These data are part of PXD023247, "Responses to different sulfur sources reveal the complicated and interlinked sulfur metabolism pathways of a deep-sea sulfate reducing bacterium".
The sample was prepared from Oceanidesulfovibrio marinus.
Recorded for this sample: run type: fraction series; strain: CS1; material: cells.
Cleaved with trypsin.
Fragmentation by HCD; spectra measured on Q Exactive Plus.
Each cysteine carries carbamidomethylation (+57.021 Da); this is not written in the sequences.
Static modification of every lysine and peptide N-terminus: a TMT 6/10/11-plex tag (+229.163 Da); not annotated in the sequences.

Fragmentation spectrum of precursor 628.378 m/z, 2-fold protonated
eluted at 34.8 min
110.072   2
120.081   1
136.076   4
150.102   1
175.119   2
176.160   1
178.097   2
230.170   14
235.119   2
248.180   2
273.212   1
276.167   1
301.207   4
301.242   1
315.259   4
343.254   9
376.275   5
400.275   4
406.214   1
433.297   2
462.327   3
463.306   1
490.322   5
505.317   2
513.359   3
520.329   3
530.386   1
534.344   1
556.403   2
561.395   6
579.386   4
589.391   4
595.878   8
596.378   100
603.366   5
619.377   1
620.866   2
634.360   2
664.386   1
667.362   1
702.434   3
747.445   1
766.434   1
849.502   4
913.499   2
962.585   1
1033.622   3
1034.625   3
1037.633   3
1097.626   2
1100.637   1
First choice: LFVM[Oxidation]SGK [0.99]
Modified residues: oxidation on M4
Molecular formula: C52[13C]8H100N10[15N]2O14S
Calculated mass: 1254.7412 Da
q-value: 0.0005
From protein: Iron-sulfur cluster carrier protein (DQK91_06910, A0A6P1ZIJ5)
Protein's organism: Oceanidesulfovibrio marinus
Precursor neutral mass: 1254.741 Da
Stretches of unproven order: none
Marked peaks: Imm-F (120.081); tag ion (230.170); a1 (315.259); b1 (343.254); y1 (376.275); y2 (433.297); a2 (462.327); b2 (490.322); y3 (520.329); a3 (561.395); b3 (589.391); parent-CH4SO(2+) (596.378); y4-CH4SO (603.366); parent-H2O(2+) (619.377); y4 (667.362); y5-CH4SO (702.434); y5 (766.434); y6-CH4SO (849.502); y6 (913.499)